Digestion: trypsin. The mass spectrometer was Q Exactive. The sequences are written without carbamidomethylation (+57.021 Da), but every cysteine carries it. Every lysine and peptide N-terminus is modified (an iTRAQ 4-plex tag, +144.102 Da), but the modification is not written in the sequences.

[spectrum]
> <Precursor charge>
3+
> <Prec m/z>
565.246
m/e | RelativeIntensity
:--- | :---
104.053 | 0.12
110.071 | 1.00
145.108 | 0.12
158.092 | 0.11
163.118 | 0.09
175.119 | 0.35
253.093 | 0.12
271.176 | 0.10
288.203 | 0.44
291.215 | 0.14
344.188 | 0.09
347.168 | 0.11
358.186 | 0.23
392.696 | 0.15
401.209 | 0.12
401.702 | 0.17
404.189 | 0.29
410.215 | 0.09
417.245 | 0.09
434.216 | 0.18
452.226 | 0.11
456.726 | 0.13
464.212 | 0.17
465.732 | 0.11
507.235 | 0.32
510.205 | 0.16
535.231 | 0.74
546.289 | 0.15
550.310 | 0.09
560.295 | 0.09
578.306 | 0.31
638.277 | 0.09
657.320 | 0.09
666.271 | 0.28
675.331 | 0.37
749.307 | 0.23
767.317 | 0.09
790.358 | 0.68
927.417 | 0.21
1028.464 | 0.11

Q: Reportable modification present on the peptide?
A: None.

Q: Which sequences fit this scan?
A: {"SDGMMTHDEEELR": "99%"}

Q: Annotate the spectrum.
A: 104.053 [Imm-M], 110.071 [Imm-H], 145.108 [cleaved tag], 158.092 [y1-NH3], 175.119 [y1], 253.093 [int(HD)], 271.176 [y2-NH3], 288.203 [y2], 347.168 [b2], 404.189 [b3], 417.245 [y3], 464.212 [y7++], 507.235 [a4], 510.205 [b8++], 535.231 [b4], 546.289 [y4], 638.277 [a5], 657.320 [y5-H2O], 666.271 [b5], 675.331 [y5], 749.307 [b6-H2O], 767.317 [b6], 790.358 [y6], 927.417 [y7], 1028.464 [y8]